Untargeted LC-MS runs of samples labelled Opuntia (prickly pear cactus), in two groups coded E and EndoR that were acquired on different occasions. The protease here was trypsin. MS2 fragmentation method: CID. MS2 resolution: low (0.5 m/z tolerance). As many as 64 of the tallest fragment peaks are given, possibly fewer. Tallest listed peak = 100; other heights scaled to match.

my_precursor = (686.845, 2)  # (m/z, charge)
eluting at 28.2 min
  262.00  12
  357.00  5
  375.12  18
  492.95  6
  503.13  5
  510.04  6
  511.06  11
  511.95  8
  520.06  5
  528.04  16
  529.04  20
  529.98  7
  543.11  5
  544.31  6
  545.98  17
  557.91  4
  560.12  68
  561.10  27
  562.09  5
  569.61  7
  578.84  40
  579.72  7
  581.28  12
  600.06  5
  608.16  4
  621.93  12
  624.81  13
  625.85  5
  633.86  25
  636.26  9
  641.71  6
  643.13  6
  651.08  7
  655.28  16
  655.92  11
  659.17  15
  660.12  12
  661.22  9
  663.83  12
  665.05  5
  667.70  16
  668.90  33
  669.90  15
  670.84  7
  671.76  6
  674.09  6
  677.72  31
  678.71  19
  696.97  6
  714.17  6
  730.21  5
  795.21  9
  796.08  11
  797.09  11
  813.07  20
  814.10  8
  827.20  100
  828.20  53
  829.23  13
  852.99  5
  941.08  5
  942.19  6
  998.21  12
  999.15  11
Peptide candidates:
  SEASGNPAVGQLSR, 99%
Modified residues: none
Share of listed intensity explained: 56%
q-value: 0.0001
Residues whose order the peaks leave open: S1-E2, A3-N6, S13-R14
Ions assigned: 262.00 = y2, 375.12 = y3, 503.13 = y4, 560.12 = y5, 659.17 = y6, 730.21 = y7, 827.20 = y8, 578.84 = y12 2+, 545.98 = b6, 714.17 = b8, 813.07 = b9, 528.04 = b6-H2O, 529.04 = b6-NH3, 696.97 = b8-NH3, 795.21 = b9-H2O, 796.08 = b9-NH3, 998.21 = b11 or y10, 677.72 = precursor-H2O 2+, 529.98 = b6-NH3 iso1, 561.10 = y5 iso1, 814.10 = b9 iso1, 828.20 = y8 iso1